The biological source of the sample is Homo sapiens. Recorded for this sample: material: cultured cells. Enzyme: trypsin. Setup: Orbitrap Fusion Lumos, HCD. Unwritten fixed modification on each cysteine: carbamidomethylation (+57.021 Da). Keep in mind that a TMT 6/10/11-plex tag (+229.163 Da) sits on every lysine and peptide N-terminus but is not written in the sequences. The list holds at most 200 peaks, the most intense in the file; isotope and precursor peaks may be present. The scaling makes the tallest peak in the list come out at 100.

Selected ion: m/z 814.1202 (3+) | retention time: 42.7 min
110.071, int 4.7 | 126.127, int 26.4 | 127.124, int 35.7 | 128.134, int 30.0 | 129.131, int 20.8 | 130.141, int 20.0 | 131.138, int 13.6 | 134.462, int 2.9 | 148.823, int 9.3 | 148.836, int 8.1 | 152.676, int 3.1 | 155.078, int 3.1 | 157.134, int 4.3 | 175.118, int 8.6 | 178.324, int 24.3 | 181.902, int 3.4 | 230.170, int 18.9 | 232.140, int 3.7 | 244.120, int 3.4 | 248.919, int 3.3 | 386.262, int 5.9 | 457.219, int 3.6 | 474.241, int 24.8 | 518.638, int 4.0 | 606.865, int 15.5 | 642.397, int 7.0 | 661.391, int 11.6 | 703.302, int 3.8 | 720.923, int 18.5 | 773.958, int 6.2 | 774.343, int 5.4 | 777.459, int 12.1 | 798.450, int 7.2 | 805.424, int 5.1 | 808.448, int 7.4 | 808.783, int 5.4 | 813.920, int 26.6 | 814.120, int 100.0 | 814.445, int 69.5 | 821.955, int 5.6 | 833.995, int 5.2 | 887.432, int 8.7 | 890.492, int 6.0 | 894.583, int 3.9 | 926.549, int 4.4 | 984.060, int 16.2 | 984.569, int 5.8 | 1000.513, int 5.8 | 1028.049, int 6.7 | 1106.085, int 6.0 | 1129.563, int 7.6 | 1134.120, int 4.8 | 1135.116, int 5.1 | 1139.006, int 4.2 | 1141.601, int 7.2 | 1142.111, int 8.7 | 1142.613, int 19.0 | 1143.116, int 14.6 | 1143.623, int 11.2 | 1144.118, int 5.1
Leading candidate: GVFQHGKVEIIANDQGNR 0.99
Elemental formula: C101[13C]8H176N30[15N]2O31 | Matched intensity: 63% | Bonds covered: 12 of 17
Explained peaks: 175.118 y1+, 474.241 y4+, 703.302 y6+, 774.343 y7+, 887.432 y8+, 1000.513 y9+, 1129.563 y10+, 821.955 y13++, 890.492 y14++, 1028.049 y16++, 386.262 b2+, 661.391 b4+, 798.450 b5+, 606.865 b7++, 720.923 b9++, 777.459 b10++, 833.995 b11++, 926.549 b13++, 984.060 b14++, 457.219 y4-NH3+, 808.448 p-NH3+++, 814.120 p+++, 110.071 H immonium, 230.170 intact tag, 126.127 tag reporter, 127.124 tag reporter, 128.134 tag reporter, 129.131 tag reporter, 130.141 tag reporter, 131.138 tag reporter, 808.783 p-NH3+++ isotope, 984.569 b14++ isotope